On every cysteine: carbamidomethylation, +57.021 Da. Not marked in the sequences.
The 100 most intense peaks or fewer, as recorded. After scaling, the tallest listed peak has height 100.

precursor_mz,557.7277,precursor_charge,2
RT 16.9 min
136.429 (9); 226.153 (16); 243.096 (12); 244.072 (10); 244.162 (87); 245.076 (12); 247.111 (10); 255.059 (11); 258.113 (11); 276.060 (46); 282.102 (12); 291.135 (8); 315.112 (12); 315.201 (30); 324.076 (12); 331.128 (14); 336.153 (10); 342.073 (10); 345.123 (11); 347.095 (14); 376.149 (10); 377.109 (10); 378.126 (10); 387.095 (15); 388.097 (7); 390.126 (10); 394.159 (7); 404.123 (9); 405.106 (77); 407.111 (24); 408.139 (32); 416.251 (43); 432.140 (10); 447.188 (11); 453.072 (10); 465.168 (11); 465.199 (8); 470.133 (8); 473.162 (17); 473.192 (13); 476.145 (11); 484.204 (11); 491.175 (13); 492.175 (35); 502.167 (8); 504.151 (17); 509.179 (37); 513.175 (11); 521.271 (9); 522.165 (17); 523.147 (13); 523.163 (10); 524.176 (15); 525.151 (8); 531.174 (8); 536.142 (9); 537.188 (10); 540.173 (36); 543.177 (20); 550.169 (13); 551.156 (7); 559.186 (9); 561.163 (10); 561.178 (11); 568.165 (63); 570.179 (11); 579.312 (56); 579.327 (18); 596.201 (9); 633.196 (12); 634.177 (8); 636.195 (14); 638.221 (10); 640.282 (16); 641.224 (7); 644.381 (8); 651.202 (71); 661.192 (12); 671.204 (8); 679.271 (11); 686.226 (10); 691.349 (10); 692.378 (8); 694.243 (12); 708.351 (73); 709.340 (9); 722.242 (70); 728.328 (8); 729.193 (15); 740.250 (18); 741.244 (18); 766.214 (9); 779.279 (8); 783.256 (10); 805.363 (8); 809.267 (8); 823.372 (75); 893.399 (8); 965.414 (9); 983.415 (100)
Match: MCDEYTAPK (99%)
PTMs: only the fixed ones
Elemental formula: C46H71N11O17S2
Monoisotopic mass: 1113.4471 Da
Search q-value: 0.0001
Labelled peaks: 244.162 y2, 315.201 y3, 416.251 y4, 579.312 y5, 708.351 y6, 823.372 y7, 983.415 y8, 407.111 b3, 536.142 b4, 226.153 y2-H2O, 805.363 y7-H2O, 965.414 y8-H2O, 336.153 int YTA, 376.149 int EYT-H2O, 387.095 int CDE-H2O, 390.126 int DEY-H2O, 394.159 int EYT, 405.106 int CDE, 408.139 int DEY, 465.199 int EYTA, 568.165 int CDEY, 388.097 int CDE-H2O isotope

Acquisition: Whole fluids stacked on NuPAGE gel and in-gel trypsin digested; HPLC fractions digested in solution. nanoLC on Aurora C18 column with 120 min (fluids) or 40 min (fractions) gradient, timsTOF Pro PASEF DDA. Proteolysis: trypsin. The instrument was timsTOF Pro.